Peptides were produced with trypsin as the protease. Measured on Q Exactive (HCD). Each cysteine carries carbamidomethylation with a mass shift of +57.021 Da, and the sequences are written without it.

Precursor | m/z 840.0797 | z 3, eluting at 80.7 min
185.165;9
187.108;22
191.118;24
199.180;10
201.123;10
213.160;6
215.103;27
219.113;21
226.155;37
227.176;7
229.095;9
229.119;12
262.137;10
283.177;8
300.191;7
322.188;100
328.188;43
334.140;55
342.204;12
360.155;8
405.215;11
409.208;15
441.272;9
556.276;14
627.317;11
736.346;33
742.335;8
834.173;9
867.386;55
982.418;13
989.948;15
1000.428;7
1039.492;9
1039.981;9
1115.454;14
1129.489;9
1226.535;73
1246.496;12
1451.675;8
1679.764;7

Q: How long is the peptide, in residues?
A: Residues: 24.

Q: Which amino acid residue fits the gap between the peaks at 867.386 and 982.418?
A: The gap amounts to 115.032; the matching residue is aspartate (D) at residue mass 115.027.

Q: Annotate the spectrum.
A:
y2: 322.188
y3++: 219.113
y6: 736.346
y7: 867.386
y8: 982.418
y9: 1129.489
y10: 1226.535
y12: 1451.675
y16: 1679.764
y19++: 989.948
y20++: 1039.492
b2: 215.103
b3: 328.188
b4: 441.272
a2: 187.108
a3: 300.191
int. LV-CO: 185.165
int. IL-CO: 199.180
int. DI-CO: 201.123
int. LV: 213.160
int. PK: 226.155
int. IL: 227.176
int. NN: 229.095
int. DI: 229.119
int. GPK: 283.177
int. ADF: 334.140
int. DIL: 342.204
int. PFD: 360.155

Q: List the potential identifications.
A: VDILVNNAGGGGPKPFDMPMADFR - very high

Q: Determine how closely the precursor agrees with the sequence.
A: The error is +1.1 ppm, given a calculated m/z of 840.0788.